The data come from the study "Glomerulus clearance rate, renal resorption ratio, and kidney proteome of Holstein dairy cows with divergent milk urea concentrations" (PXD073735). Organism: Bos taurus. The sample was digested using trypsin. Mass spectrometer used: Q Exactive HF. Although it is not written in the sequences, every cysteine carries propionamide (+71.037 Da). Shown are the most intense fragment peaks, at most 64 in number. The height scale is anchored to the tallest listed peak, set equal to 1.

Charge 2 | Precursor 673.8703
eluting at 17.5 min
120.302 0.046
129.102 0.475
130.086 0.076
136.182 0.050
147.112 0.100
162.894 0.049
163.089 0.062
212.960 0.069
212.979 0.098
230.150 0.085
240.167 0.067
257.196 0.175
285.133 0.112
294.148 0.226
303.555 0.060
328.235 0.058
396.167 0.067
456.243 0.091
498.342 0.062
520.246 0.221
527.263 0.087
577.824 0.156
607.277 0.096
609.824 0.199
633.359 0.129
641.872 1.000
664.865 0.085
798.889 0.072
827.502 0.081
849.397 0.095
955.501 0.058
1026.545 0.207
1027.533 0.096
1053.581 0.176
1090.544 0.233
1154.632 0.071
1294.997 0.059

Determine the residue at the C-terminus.
It is lysine (K).

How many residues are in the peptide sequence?
Peptide length = 12 residues.

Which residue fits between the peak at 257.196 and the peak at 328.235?
The gap comes to 71.039. The residue that fits is alanine (A), residue mass 71.037.

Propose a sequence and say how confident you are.
KKAGLELSPEM[Oxidation]K 99%

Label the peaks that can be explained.
147.112 [y1] | 294.148 [y2] | 520.246 [y4] | 607.277 [y5] | 849.397 [y7] | 1090.544 [y10] | 609.824 [y11^2] | 257.196 [b2] | 328.235 [b3] | 498.342 [b5] | 827.502 [b8] | 1053.581 [b10] | 129.102 [y1-H2O] | 130.086 [y1-NH3] | 230.150 [y2-CH4SO] | 456.243 [y4-CH4SO] | 1026.545 [y10-CH4SO] | 577.824 [y11-CH4SO^2] | 240.167 [b2-NH3] | 641.872 [p-CH4SO^2] | 664.865 [p-H2O^2]

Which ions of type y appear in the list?
y1, y2, y4, y5, y7, y10 and y11.

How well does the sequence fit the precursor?
Against the calculated m/z of 673.8710, the error is -1.1 ppm.

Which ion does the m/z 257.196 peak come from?
m/z: 257.196 | Ion: b2 | Description: the first 2 residues (KK), charge 1+

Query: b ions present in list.
b2, b3, b5, b8 and b10.